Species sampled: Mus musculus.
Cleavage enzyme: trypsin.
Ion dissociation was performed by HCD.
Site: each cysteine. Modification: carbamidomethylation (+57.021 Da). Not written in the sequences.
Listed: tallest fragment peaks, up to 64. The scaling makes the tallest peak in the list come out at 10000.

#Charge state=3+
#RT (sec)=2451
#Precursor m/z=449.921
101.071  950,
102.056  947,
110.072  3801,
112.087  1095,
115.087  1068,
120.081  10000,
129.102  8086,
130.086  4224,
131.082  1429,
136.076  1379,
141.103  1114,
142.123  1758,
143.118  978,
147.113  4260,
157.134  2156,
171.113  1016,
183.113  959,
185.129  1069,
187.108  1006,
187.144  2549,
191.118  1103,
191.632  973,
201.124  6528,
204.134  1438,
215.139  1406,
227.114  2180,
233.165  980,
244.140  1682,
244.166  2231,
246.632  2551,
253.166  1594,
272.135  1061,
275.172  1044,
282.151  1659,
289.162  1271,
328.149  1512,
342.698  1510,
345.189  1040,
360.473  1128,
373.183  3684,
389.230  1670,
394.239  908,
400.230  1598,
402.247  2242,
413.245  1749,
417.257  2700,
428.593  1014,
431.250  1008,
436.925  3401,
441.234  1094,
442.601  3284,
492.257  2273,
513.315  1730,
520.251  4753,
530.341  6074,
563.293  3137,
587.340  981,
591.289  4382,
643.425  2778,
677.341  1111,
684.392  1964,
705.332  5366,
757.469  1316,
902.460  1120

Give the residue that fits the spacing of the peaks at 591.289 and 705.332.
It works out to 114.043, which fits asparagine (N) (residue mass 114.043).

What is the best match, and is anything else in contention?
1) SREFANLIRNK, confident

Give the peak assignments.
120.081 (imm. F), 129.102 (y1-H2O), 530.341 (y4), 705.332 (b6), 520.251 (b4), 591.289 (b5), 147.113 (y1), 130.086 (y1-NH3), 373.183 (b3), 563.293 (a5), 643.425 (y5), 417.257 (y3), 492.257 (a4), 227.114 (b2-NH3), 513.315 (y4-NH3), 244.140 (b2), 400.230 (y3-NH3), 131.082 (y2++), 757.469 (y6), 677.341 (a6), 112.087 (imm. R-NH3), 345.189 (a3), 102.056 (imm. E)

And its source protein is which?
Transmembrane and coiled-coil domain protein 3 (Tmcc3, Q8R310), residues 203 to 213.

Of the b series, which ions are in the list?
b2, b3, b4, b5 and b6.

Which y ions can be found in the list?
y1, y2, y3, y4, y5 and y6.